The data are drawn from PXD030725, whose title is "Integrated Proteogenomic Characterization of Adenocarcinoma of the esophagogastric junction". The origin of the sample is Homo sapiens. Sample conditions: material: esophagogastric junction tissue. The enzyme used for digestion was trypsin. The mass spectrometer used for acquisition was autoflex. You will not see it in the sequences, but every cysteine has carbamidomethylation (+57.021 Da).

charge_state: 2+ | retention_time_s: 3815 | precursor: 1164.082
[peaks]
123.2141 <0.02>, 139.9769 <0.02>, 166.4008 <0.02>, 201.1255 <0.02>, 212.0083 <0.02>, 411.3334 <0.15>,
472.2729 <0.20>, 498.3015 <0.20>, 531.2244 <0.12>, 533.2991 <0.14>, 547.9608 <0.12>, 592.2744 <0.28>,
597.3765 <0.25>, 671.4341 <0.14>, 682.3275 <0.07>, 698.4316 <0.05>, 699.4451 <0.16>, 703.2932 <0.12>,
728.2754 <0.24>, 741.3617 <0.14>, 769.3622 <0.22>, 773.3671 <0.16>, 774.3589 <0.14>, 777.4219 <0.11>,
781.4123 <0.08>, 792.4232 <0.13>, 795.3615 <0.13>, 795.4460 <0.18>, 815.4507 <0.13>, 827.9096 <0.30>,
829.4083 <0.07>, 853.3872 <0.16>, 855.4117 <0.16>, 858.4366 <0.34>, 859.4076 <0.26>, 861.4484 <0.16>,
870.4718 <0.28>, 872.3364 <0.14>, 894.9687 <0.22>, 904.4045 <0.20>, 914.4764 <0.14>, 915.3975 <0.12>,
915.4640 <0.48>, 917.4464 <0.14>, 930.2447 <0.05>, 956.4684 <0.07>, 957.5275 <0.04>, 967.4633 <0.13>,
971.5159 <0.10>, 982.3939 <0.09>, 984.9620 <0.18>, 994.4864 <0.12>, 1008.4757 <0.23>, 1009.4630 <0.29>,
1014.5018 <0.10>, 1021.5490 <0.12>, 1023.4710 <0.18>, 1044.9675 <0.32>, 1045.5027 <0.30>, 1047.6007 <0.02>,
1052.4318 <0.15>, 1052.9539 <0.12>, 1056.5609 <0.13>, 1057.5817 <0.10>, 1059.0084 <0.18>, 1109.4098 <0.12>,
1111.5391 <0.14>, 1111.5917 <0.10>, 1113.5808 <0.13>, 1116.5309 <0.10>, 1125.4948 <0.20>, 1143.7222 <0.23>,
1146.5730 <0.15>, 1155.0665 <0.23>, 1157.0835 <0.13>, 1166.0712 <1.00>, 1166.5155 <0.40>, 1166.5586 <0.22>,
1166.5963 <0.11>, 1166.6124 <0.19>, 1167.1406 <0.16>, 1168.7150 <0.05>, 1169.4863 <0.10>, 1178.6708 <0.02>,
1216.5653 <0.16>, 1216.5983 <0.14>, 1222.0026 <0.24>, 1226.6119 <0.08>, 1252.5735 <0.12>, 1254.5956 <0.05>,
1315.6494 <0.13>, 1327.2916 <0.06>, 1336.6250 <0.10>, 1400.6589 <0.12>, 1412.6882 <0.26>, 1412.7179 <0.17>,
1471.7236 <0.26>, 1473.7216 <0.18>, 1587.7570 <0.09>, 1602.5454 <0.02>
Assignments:
- 498.3015: b4
- 597.3765: b5
- 698.4316: b6
- 795.4460: b7-H2O
- 858.4366: y7
- 870.4718: b8
- 915.4640: y8
- 1008.4757: y19^2+
- 1111.5917: y10
- 1155.0665: parent-H2O^2+
- 1216.5983: b12
- 1226.6119: y11
- 1400.6589: y13
- 1412.7179: b14
Possible identities: {"VLVWVTDGGSSDPVGPPM[Oxidation]QELK": "high, 90%"}
Explained intensity: 18%
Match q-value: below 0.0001
Protein: von Willebrand factor A domain-containing protein 1 (VWA1, Q6PCB0)
Observed mass: 2326.149 Da
Order not fixed by the main ion series: V1-V3, D7-G8, P13-V14, P16-K22